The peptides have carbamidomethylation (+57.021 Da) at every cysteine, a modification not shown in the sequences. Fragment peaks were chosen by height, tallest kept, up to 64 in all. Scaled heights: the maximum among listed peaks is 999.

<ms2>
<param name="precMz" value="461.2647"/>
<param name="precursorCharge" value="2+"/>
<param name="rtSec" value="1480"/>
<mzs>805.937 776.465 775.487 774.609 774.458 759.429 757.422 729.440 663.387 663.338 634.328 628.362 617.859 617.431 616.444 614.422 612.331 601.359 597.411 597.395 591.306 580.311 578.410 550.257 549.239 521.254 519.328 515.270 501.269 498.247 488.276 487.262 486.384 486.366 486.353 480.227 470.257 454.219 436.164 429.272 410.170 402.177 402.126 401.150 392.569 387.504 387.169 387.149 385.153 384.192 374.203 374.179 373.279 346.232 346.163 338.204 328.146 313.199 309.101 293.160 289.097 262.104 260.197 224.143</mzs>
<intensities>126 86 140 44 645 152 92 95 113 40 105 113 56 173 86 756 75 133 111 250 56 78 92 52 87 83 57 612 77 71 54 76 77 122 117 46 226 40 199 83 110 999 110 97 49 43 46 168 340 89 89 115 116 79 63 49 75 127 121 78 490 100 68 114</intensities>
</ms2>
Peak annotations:
| m/z | ion |
|---|---|
| 260.197 | y2 |
| 373.279 | y3 |
| 486.366 | y4 |
| 614.422 | y5 |
| 774.458 | y6 |
| 436.164 | b3 |
| 549.239 | b4 |
| 597.395 | y5-NH3 |
| 757.422 | y6-NH3 |
| 521.254 | a4 |
| 402.177 | internal CQL |
First choice: FCQLILK, 98%
Chemical formula: C43H72N10O10S | Precursor error: -0.6 ppm | Backbone bonds with an ion: 5 of 6 | Protein match: Inverted formin-2 (Inf2, Q0GNC1) | Position in protein: 790-796 | Species: Mus musculus | Precursor neutral mass: 920.515 Da | Specificity: one end was not made by the enzyme | Order taken from the database: L6-K7

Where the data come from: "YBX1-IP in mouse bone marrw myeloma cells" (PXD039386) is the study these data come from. The sample under study is from Mus musculus. Conditions of this sample: material: bone marrow myeloma cells; treatment: immunoprecipitation with anti-YBX1 antibody; extract: YBX1 immunoprecipitate, in-gel trypsin digest. Enzymatic digestion was performed using trypsin. Fragmentation by CID; spectra measured on Q Exactive HF.